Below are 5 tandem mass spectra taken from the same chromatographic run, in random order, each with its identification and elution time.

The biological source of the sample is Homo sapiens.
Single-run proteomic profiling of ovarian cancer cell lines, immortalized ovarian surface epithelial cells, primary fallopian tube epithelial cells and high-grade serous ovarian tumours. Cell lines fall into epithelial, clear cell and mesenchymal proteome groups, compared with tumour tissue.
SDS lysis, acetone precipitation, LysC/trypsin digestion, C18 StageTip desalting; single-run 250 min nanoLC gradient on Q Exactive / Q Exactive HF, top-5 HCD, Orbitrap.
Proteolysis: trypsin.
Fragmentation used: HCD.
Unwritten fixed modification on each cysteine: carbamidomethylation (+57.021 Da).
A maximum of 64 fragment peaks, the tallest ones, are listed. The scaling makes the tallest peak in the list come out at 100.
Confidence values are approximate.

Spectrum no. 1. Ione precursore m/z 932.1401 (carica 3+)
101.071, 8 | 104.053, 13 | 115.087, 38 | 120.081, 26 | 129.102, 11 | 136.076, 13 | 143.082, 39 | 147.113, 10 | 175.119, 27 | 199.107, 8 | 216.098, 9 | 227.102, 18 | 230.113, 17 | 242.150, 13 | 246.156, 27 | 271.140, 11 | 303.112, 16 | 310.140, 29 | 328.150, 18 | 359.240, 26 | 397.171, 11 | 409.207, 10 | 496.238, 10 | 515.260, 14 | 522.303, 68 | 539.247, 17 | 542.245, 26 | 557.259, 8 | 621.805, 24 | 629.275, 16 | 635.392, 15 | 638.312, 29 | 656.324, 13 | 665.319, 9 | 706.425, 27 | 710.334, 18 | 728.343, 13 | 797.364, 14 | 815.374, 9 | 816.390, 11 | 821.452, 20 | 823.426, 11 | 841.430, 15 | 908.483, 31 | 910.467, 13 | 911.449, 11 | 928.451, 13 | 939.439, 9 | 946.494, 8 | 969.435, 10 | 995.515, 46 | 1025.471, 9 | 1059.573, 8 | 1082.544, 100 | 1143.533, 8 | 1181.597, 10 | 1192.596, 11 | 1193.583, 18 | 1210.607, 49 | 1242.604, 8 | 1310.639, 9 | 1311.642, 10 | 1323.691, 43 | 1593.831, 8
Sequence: [Carbamyl]-VSPETVDSVIMGNVLQSSSDAIYLAR, confident, 99%
What each peak is:
y1 175.119
y2 246.156
y3 359.240
y4 522.303
y5 635.392
y6 706.425
y7 821.452
y8 908.483
y9 995.515
y10 1082.544
y11 1210.607
y12 1323.691
y15 1593.831
b1 143.082
b2 230.113
b5 557.259
b6 656.324
y11-18 1192.596
y11-17 1193.583
y17-18(2+) 910.467
b5-18 539.247
b6-18 638.312
b9-18 939.439
a1 115.087
internal PE-28 199.107
internal QS 216.098
internal PE 227.102
internal LQ 242.150
internal GNV 271.140
internal MGN 303.112
internal PET-18 310.140
internal PET 328.150
internal PETVD 542.245
internal PETVDS 629.275
Imm-Q 101.071
Imm-M 104.053
Imm-Y 136.076
RT (min): 251.2

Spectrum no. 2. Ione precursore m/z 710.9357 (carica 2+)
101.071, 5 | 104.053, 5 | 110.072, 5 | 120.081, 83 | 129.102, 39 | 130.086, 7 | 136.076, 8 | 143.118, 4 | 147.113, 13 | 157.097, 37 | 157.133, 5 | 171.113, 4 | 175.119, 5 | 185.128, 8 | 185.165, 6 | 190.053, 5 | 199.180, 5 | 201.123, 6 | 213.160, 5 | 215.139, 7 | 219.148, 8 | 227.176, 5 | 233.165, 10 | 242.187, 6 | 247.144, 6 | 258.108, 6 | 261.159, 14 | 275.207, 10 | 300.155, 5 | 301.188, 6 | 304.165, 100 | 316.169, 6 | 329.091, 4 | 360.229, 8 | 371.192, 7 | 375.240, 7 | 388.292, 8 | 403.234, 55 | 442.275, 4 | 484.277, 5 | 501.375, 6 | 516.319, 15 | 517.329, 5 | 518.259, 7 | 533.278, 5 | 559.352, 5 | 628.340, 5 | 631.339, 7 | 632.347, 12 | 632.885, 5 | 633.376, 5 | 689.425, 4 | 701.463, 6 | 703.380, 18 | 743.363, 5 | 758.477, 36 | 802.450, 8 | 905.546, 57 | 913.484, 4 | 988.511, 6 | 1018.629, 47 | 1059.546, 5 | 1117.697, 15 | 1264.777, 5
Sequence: [Carbamyl]-LFVLFGAEILKK, confident, 99%
What each peak is:
y1 147.113
y2 275.207
y3 388.292
y4 501.375
y7 758.477
y8 905.546
y9 1018.629
y10 1117.697
y10(2+) 559.352
y11 1264.777
y11(2+) 632.885
b1 157.097
b2 304.165
b3 403.234
b4 516.319
y1-17 130.086
a1 129.102
a3 375.240
internal VL-28 185.165
internal IL-28 199.180
internal VL 213.160
internal FV-28 219.148
internal IL 227.176
internal LF-28 233.165
internal LK 242.187
internal FV 247.144
internal GAE 258.108
internal LF 261.159
internal FVL 360.229
internal GAEI 371.192
Imm-F 120.081
RT (min): 254.7

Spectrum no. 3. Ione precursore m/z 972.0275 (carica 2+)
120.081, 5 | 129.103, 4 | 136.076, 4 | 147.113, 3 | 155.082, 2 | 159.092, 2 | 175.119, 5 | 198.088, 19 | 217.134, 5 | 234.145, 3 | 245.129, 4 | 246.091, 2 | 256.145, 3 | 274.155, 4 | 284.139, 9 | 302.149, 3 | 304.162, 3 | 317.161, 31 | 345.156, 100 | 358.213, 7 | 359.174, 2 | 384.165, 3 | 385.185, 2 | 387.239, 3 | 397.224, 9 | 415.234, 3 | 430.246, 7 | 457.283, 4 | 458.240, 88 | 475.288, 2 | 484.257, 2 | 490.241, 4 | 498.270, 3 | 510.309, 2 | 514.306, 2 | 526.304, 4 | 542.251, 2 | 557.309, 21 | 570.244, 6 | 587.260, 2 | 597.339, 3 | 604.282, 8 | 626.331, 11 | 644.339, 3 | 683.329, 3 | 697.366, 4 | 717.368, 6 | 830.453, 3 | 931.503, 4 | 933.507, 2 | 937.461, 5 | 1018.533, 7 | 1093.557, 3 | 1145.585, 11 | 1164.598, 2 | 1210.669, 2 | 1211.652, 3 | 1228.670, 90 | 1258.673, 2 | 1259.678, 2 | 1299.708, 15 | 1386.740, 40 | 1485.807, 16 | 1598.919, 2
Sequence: [Carbamyl]-GPFLVSAPLSTIINWER, confident, 99%
What each peak is:
y1 175.119
y2 304.162
y3 490.241
y4 604.282
y5 717.368
y6 830.453
y7 931.503
y8 1018.533
y10 1228.670
y11 1299.708
y12 1386.740
y13 1485.807
b2 198.088
b3 345.156
b4 458.240
b5 557.309
b6 644.339
y4-17 587.260
y10-18 1210.669
y10-17 1211.652
b6-18 626.331
b7-18 697.366
a3 317.161
a4 430.246
internal PF-28 217.134
internal PF 245.129
internal PFL 358.213
internal PFLV 457.283
Imm-F 120.081
Imm-W 159.092
RT (min): 254.5

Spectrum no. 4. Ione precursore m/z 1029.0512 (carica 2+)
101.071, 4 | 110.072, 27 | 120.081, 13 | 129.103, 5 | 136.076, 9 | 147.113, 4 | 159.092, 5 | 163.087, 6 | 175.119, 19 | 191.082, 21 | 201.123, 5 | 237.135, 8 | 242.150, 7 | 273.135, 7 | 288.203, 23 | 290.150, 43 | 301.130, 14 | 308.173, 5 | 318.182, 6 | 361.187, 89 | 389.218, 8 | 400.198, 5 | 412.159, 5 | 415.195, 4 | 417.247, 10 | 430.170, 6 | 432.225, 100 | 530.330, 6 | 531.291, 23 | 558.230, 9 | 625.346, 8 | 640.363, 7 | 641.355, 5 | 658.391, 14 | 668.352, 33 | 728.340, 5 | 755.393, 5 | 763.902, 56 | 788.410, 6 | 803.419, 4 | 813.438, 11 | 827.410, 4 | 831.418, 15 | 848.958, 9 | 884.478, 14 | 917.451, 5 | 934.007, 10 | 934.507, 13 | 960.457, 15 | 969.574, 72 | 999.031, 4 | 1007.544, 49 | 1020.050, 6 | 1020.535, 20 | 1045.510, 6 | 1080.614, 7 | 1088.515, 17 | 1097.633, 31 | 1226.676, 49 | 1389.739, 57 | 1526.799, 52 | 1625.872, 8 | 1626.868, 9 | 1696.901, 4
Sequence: [Carbamyl]-FVAAVHYEQPTIQIELR, confident, 99%
What each peak is:
y1 175.119
y2 288.203
y3 417.247
y4 530.330
y5 658.391
y8 969.574
y9 1097.633
y10 1226.676
y11 1389.739
y12 1526.799
y12(2+) 763.902
y13 1625.872
y13(2+) 813.438
y14 1696.901
y14(2+) 848.958
y15(2+) 884.478
y16(2+) 934.007
b1 191.082
b2 290.150
b3 361.187
b4 432.225
b5 531.291
b6 668.352
b7 831.418
b8 960.457
b9 1088.515
y9-17 1080.614
y12-17(2+) 755.393
a1 163.087
a7 803.419
precursor-17(2+) 1020.535
internal VH 237.135
internal IQ 242.150
internal HY-28 273.135
internal HY 301.130
internal AVH 308.173
internal VHY 400.198
internal HYE-18 412.159
internal HYE 430.170
internal HYEQ 558.230
Imm-Q 101.071
Imm-H 110.072
Imm-F 120.081
Imm-Y 136.076
y16(2+) isotope 934.507
y13 isotope 1626.868
RT (min): 232.1

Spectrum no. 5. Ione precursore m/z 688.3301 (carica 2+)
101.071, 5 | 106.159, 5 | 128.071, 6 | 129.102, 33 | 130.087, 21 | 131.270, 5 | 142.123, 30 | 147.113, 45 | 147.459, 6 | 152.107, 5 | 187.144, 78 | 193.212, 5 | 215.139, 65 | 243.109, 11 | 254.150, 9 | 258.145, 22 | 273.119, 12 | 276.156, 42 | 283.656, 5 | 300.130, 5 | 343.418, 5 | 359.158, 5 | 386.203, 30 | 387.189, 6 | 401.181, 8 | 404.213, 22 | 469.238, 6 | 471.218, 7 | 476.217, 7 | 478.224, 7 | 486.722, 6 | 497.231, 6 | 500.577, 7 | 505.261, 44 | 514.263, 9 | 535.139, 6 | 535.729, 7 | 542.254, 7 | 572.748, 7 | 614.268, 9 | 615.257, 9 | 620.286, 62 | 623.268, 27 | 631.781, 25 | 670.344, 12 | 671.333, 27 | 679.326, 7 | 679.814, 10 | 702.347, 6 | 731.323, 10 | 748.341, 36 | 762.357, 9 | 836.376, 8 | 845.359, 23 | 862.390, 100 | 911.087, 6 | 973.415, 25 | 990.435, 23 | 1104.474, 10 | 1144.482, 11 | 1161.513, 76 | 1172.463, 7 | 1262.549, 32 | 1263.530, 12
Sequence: ITGNQNQDTQEK, confident, 99%
What each peak is:
y1 147.113
y2 276.156
y3 404.213
y4 505.261
y5 620.286
y6 748.341
y7 862.390
y8 990.435
y9 1104.474
y10 1161.513
y11 1262.549
y11(2+) 631.781
b2 215.139
b4 386.203
b5 514.263
y1-18 129.102
y1-17 130.087
y2-18 258.145
y3-17 387.189
y6-17 731.323
y7-17 845.359
y8-17 973.415
y8-18(2+) 486.722
y10-17 1144.482
y10-17(2+) 572.748
y11-17(2+) 623.268
b3-18 254.150
b5-17 497.231
a2 187.144
precursor-18(2+) 679.326
precursor-17(2+) 679.814
internal NQ 243.109
internal TGN 273.119
internal GNQ 300.130
internal TQE 359.158
Imm-Q 101.071
RT (min): 20.2